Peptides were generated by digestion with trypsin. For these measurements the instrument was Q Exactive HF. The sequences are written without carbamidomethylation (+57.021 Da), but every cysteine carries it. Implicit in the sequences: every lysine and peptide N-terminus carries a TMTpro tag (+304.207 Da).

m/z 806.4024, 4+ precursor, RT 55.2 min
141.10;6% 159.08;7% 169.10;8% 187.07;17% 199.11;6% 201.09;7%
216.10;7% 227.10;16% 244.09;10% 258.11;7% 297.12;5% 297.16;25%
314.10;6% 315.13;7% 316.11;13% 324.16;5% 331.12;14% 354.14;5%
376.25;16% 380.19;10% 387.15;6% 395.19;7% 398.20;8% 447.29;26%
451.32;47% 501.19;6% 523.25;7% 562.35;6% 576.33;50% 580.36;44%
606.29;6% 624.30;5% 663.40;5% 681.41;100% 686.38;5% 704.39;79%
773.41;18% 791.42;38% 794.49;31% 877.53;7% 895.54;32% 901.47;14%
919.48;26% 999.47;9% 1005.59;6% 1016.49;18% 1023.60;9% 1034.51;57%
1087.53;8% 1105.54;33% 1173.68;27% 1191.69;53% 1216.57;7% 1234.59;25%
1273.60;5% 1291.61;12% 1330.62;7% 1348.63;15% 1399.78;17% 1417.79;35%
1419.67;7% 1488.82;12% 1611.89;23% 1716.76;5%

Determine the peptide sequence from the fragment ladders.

The precursor, m/z 806.4024 with charge state 4+, has neutral mass 3221.580 Da.

y series, read from the C-terminus, beginning at water plus a proton (19.018):
y1 451.32: +432.30 = K(+304.21)
y2 580.36: +129.04 = E
y3 681.41: +101.05 = T
y4 794.49: +113.08 = L/I
y5 895.54: +101.05 = T
y6 1023.60: +128.06 = Q
y8 1191.69: +168.09 = a mass that would fit A + P
y10 1417.79: +226.10 = a mass that would fit E + P
y11 1488.82: +71.03 = A
End of the y ladder to MH+: 1733.77 = residues left unassigned

The b series is read from the N-terminus and starts from a proton (1.007):
b1 376.25: +375.24 = A with the terminal +304.21
b2 447.29: +71.04 = A
b3 576.33: +129.04 = E
b4 704.39: +128.06 = Q
b5 791.42: +87.03 = S
b6 919.48: +128.06 = Q
b7 1034.51: +115.03 = D
b8 1105.54: +71.03 = A
b9 1234.59: +129.05 = E
b10 1291.61: +57.02 = G
b11 1348.63: +57.02 = G
b12 1419.67: +71.04 = A

The complement of y 1488.82 lies 315.11 from b 1419.67: a mass that would fit E + W

Together the steps give AAEQSQDAEGGA(315.11 Da)A(226.10 Da)(168.09 Da)QTLTEK, with each open stretch written as its mass. L is written for L/I.

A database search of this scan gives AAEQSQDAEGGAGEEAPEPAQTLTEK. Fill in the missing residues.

Gap 315.11 -> GEE (315.107)
Gap 226.10 -> PE (226.095)
Gap 168.09 -> PA (168.090)
Calculated mass 3221.582 Da; observed 3221.580 Da.

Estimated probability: 99%
Peak annotations: int. AP-28 141.10; int. DA-28 159.08; int. AP 169.10; int. DA 187.07; int. PE-28 199.11; int. AE 201.09; int. QS 216.10; int. PE 227.10; int. QD 244.09; int. EQ 258.11; int. PAQ 297.16; int. QDA 315.13; int. DAE 316.11; int. PEP 324.16; int. SQD 331.12; b1 376.25; int. AGEE 387.15; int. APEP 395.19; int. PAQT 398.20; b2 447.29; y1 451.32; int. PEPAQ 523.25; y2-18 562.35; b3 576.33; y2 580.36; int. PEPAQT 624.30; y3-18 663.40; y3 681.41; b4-18 686.38; b4 704.39; b5-18 773.41; b5 791.42; y4 794.49; y5-18 877.53; y5 895.54; b6-18 901.47; b6 919.48; y6-18 1005.59; b7-18 1016.49; y6 1023.60; b7 1034.51; b8-18 1087.53; b8 1105.54; y8-18 1173.68; y8 1191.69; b9 1234.59; b10-18 1273.60; b10 1291.61; b11-18 1330.62; b11 1348.63; y10-18 1399.78; y10 1417.79; b12 1419.67; y11 1488.82; b15-18 1716.76